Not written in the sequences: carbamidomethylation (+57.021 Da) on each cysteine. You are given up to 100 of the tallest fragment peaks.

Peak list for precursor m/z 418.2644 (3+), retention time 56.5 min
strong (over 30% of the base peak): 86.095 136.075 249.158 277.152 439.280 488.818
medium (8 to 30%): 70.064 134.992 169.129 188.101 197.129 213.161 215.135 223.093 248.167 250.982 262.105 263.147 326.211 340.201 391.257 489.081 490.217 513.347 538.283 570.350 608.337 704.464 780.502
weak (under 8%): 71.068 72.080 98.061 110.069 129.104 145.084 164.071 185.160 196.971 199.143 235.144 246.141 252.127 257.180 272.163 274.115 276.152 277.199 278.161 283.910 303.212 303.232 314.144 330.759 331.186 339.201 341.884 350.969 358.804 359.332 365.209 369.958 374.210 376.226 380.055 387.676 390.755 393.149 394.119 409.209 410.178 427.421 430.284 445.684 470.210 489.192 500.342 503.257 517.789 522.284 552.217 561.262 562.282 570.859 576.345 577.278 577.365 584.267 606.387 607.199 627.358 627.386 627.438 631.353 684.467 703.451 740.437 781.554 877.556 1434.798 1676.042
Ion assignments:
* 86.095 = imm. L/I
* 439.280 = y8++
* 249.158 = a2
* 488.818 = y9++
* 277.152 = b2
* 136.075 = imm. Y
* 570.350 = y10++
* 780.502 = y7
* 513.347 = y4
* 197.129 = VP internal
* 70.064 = imm. P
* 326.211 = y9+++
* 740.437 = b7
* 376.226 = b3
* 390.755 = y7++
* 877.556 = y8
* 257.180 = y4++
* 72.080 = imm. V
* 303.212 = y2
First choice: IYVPPGIPLKR
Estimated confidence: firm, 99%
Modifications: none
Calculated monoisotopic mass: 1251.7703 Da
Matched intensity: 53%
From protein: pyruvate decarboxylase (L484_006154, W9S7M4)
Residues: 375-385
Residues whose order the peaks leave open: P5-I7, P8-L9, K10-R11

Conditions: Sample organism: Morus alba. Experimental condition: material: suspension culture cells; extract: total protein, phenol extraction, tryptic digest; time: 24 h. Digestion: trypsin. Acquisition details: instrument 6550 iFunnel Q-TOF LC/MS, fragmentation CID.